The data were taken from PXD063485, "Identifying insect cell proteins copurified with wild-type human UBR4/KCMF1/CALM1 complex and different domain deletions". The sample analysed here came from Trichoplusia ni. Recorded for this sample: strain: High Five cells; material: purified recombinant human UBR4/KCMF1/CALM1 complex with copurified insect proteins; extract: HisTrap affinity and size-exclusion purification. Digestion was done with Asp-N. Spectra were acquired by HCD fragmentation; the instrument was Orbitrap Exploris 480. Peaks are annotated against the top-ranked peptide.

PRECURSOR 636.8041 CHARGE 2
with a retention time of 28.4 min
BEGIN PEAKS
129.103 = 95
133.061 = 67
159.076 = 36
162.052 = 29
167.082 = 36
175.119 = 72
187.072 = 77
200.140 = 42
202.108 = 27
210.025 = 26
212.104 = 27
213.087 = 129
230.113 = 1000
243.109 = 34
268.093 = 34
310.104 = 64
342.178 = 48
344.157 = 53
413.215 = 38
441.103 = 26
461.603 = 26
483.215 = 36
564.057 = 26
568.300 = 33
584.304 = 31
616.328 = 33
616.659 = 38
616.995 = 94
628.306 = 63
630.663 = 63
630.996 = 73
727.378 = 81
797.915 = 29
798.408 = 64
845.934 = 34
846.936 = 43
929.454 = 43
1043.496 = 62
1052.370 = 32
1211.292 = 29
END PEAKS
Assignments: {"y1": 133.06, "y2": 230.11, "y3": 344.16, "b2": 187.07, "b6": 628.31, "b7": 727.38, "b8": 798.41, "b9": 929.45, "b10": 1043.50, "y2-H2O": 212.10, "y2-NH3": 213.09, "b5-NH3": 483.22, "a2": 159.08, "AK internal": 200.14, "NQ internal": 243.11, "NQV internal": 342.18, "NQVA internal": 413.22}
Plausible peptides:
#1 DAAKNQVAMNPN, probability 99%
Calculated mass: 1271.5928 Da
Error: +0.6 ppm
Bonds covered: 7 of 11
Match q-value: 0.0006
Observed mass: 1271.594 Da
Specificity: one end was not made by the enzyme
Order taken from the database: D1-A2, A3-Q6